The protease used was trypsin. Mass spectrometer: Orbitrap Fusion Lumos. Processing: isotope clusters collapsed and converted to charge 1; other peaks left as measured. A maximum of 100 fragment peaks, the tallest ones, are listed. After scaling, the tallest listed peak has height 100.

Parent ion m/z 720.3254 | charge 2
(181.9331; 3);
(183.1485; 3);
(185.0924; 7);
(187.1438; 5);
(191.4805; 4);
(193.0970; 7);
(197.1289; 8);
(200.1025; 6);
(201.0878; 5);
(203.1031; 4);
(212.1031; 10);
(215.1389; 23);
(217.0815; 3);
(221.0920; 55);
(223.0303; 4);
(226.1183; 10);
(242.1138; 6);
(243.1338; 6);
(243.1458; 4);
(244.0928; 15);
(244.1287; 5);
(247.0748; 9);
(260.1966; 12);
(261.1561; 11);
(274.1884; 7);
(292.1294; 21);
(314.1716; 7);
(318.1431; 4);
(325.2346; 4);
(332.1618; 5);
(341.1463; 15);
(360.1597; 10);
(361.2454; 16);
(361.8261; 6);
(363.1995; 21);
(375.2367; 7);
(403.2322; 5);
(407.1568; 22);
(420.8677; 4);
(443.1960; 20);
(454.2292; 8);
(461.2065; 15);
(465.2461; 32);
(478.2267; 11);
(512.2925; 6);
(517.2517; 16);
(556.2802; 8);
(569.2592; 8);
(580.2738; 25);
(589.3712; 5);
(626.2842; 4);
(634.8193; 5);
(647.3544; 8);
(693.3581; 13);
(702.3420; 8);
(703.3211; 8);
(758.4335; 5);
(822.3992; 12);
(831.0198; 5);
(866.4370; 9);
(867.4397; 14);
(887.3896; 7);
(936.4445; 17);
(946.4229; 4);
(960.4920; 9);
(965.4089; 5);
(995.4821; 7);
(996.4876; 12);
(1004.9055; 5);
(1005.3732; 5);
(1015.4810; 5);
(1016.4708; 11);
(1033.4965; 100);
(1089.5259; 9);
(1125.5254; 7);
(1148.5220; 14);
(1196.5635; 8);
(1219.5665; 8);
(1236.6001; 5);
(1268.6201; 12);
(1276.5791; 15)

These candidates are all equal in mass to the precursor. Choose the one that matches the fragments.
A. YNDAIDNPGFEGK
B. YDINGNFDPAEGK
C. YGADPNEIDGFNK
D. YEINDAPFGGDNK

YGADPNEIDGFNK, candidate C.

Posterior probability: 99%
Peak labels: {"1033.4965": "y9", "221.0920": "b2", "465.2461": "y4", "580.2738": "y5", "215.1389": "internal-EI-CO", "407.1568": "b4", "292.1294": "b3", "936.4445": "y8", "517.2517": "y9++", "1276.5791": "y12", "244.0928": "internal-NE", "341.1463": "internal-PNE", "1148.5220": "y10", "693.3581": "y6", "822.3992": "y7", "261.1561": "y2", "1016.4708": "y9-NH3", "212.1031": "internal-PN", "454.2292": "internal-PNEI", "569.2592": "internal-PNEID", "1219.5665": "y11", "193.0970": "a2", "243.1338": "internal-EI", "1015.4810": "y9-H2O", "244.1287": "y2-NH3", "243.1458": "y2-H2O"}